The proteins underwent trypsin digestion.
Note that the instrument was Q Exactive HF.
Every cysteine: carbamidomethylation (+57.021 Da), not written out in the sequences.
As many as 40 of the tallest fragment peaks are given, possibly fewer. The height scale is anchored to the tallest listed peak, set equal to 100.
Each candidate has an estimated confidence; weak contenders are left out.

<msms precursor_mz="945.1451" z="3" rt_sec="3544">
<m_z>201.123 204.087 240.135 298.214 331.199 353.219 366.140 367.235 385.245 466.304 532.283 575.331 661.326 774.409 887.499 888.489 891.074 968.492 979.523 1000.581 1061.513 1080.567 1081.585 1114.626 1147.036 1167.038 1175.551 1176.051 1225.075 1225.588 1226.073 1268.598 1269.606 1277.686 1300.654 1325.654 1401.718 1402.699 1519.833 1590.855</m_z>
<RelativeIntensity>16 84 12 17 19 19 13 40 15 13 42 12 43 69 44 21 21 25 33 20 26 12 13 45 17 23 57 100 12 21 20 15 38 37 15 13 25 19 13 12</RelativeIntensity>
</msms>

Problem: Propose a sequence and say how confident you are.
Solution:
1. ALLSVGGDADNDDANKYNLLLESAQAR, probable

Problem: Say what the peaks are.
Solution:
532.28  y5
661.33  y6
774.41  y7
887.50  y8
1000.58  y9
1114.63  y10
1277.69  y11
1519.83  y13
1590.86  y14
1147.04  y21 2+
1175.55  y22 2+
1225.08  y23 2+
1268.60  y24 2+
298.21  b3
385.25  b4
1167.04  y22-NH3 2+
367.24  b4-H2O
466.30  b5-H2O
201.12  internal-LS
1176.05  y22 2+ iso1